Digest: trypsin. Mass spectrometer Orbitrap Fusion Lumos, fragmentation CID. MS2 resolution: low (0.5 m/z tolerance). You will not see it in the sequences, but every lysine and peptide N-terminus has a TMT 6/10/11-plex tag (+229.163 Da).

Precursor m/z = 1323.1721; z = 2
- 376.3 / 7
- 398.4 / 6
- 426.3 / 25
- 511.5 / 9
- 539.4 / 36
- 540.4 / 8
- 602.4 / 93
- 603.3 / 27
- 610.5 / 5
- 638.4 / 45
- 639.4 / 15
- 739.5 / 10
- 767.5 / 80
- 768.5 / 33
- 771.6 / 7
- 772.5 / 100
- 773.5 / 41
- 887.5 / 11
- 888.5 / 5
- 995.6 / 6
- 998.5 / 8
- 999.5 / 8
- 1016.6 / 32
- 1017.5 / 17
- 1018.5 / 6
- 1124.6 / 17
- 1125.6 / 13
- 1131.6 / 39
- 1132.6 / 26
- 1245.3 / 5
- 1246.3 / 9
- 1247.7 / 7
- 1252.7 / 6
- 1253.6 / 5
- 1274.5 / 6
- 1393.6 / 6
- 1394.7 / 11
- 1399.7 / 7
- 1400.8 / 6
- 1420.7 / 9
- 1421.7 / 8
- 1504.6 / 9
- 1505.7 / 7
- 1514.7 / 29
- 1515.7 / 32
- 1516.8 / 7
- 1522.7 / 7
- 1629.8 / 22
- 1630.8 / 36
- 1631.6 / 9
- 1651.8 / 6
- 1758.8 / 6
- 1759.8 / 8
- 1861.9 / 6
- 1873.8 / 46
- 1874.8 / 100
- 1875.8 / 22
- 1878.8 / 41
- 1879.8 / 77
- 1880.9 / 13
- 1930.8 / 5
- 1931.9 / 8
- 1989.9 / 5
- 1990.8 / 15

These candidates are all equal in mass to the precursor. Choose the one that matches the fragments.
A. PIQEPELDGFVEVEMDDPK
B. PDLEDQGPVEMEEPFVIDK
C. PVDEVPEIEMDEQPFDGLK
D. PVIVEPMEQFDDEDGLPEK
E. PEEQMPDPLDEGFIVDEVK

Candidate D. Matched b and y ion counts: 1 for A, 1 for B, 4 for C, 22 for D and 1 for E.

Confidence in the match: 99%
Ions assigned: y1 at 376.3; y3 at 602.4; y5 at 772.5; y6 at 887.5; y7 at 1016.6; y8 at 1131.6; y10 at 1393.6; y14 at 1878.8; b2 at 426.3; b3 at 539.4; b4 at 638.4; b5 at 767.5; b7 at 995.6; b8 at 1124.6; b9 at 1252.7; b10 at 1399.7; b11 at 1514.7; b12 at 1629.8; b13 at 1758.8; b14 at 1873.8; b15 at 1930.8; y7-18 at 998.5; y7-17 at 999.5; y11-17 at 1504.6; y14-17 at 1861.9; y15-18 at 1989.9; y15-17 at 1990.8; a2 at 398.4; a3 at 511.5; a4 at 610.5; a5 at 739.5; b3 M+1 at 540.4; y3 M+1 at 603.3; b4 M+1 at 639.4; b5 M+1 at 768.5; y5 M+1 at 773.5; y6 M+1 at 888.5; y7 M+1 at 1017.5; b8 M+1 at 1125.6; y8 M+1 at 1132.6; b9 M+1 at 1253.6; b10 M+1 at 1400.8; y11-17 M+1 at 1505.7; b11 M+1 at 1515.7; b15 M+1 at 1931.9